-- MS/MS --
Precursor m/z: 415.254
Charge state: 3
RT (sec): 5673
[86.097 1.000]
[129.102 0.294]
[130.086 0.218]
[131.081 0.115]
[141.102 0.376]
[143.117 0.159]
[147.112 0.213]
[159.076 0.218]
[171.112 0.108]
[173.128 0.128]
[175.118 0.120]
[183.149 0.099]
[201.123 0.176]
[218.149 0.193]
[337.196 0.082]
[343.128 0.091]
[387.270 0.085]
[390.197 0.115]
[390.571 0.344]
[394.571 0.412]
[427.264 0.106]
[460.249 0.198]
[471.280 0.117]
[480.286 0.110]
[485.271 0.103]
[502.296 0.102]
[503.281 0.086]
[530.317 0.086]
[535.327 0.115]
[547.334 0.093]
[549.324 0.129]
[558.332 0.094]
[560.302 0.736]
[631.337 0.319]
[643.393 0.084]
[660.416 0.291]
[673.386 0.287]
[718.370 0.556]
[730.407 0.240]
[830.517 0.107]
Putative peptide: K[Carbamidomethyl]VEAIVRPFK (less likely, 25%); alternatively KVE[Carbamidomethyl]AIVRPFK (less likely, 15%); alternatively [Carbamidomethyl]-KVEAIVRPFK (less likely, 5%)
Measured neutral mass: 1242.740 Da
Ions assigned under the best match:
- Imm-L/I, 86.097
- y1-H2O, 129.102
- y1-NH3, 130.086
- y1, 147.112
- b7(2+), 427.264
- y8-H2O(2+), 471.280
- y8(2+), 480.286
- b4, 485.271
- y4, 547.334
- b9(2+), 549.324
- y7, 830.517

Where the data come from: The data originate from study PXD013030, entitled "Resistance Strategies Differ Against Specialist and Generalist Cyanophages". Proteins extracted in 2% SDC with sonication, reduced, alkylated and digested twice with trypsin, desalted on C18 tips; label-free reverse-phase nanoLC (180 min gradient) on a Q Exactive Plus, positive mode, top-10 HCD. Sample conditions: organism: Synechococcus; treatment: cyanophage infection. The digesting enzyme was trypsin. The fragments were produced by HCD.